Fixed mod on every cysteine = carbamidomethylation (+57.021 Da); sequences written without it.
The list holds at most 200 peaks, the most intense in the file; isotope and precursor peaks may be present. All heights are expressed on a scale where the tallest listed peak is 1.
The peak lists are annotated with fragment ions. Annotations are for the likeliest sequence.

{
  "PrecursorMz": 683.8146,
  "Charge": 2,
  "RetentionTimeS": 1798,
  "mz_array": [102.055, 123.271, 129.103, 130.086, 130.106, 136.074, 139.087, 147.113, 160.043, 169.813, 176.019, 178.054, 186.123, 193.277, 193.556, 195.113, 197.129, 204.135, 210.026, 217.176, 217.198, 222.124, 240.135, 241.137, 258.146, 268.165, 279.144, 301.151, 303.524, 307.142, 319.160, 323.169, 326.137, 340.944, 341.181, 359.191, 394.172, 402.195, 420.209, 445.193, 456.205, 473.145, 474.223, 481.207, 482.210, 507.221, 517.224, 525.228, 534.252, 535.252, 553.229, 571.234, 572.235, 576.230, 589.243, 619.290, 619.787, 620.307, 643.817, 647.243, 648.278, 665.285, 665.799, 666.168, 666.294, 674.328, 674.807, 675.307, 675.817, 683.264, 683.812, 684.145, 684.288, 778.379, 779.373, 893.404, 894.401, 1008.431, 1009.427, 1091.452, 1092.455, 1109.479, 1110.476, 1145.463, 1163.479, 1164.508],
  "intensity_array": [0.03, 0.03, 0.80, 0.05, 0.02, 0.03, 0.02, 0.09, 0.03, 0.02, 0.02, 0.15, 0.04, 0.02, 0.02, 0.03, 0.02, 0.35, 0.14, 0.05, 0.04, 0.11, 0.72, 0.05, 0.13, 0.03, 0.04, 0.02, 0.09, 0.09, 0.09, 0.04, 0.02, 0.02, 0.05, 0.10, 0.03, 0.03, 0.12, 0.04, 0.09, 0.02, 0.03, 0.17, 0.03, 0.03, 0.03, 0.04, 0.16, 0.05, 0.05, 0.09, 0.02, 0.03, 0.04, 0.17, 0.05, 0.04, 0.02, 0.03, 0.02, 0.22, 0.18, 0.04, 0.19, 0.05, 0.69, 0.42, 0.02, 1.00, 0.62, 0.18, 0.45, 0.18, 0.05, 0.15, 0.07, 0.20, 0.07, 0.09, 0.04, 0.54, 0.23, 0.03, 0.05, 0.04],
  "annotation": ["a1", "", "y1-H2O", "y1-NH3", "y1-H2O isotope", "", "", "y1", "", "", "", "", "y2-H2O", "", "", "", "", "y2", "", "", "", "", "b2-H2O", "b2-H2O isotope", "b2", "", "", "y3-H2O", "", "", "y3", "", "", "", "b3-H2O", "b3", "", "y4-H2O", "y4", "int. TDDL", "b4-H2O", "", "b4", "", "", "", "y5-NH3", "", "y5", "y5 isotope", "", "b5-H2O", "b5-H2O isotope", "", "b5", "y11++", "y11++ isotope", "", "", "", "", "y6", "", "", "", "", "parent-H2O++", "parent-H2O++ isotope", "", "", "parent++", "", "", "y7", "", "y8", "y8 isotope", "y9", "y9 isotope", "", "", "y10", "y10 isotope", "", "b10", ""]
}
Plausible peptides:
- EKTDDLMNTDGK, 99%
Formula: C54H91N15O24S | Error: +4.7 ppm | Intensity explained: 64% | Backbone bonds with an ion: 11 of 11 | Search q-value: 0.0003 | Measured neutral mass: 1365.615 Da

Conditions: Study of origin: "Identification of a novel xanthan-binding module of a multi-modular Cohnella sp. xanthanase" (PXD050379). Organism: Cohnella sp. Sample conditions: strain: 56 VKM B-36720; genome: JAZDQE000000000; material: culture supernatant (secretome); extract: in-gel tryptic digest. Cleavage enzyme: trypsin. Precursors were fragmented using HCD; instrument: Q Exactive HF.